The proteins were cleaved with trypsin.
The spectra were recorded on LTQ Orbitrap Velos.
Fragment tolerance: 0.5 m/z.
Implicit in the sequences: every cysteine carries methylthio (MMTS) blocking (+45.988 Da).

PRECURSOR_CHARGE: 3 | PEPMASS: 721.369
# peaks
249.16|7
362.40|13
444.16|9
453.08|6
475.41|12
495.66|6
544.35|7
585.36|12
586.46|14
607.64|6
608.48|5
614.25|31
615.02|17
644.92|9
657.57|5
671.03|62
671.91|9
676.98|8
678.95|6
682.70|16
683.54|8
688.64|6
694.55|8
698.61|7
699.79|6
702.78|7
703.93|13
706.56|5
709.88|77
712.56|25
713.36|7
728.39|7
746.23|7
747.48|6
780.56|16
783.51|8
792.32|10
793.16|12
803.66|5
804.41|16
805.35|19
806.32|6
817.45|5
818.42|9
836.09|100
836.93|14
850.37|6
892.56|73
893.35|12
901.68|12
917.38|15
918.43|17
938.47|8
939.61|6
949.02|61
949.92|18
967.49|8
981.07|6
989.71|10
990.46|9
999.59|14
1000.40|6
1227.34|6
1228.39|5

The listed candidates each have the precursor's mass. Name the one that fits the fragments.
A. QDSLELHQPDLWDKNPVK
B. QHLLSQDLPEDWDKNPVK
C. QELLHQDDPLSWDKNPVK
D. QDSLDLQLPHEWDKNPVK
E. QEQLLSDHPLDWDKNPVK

The answer is QHLLSQDLPEDWDKNPVK, option B.

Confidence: 99%
Peaks accounted for: 585.36 y5 | 614.25 y10++ | 671.03 y11++ | 728.39 y12++ | 792.32 y13++ | 836.09 y14++ | 892.56 y15++ | 949.02 y16++ | 783.51 y13-H2O++ | 249.16 b2-NH3 | 475.41 b4-NH3 | 804.41 b7-H2O | 805.35 b7-NH3 | 917.38 b8-H2O | 918.43 b8-NH3 | 780.56 b13-H2O++ | 901.68 b15-H2O++ | 999.59 b17-H2O++ | 806.32 b7-NH3 isotope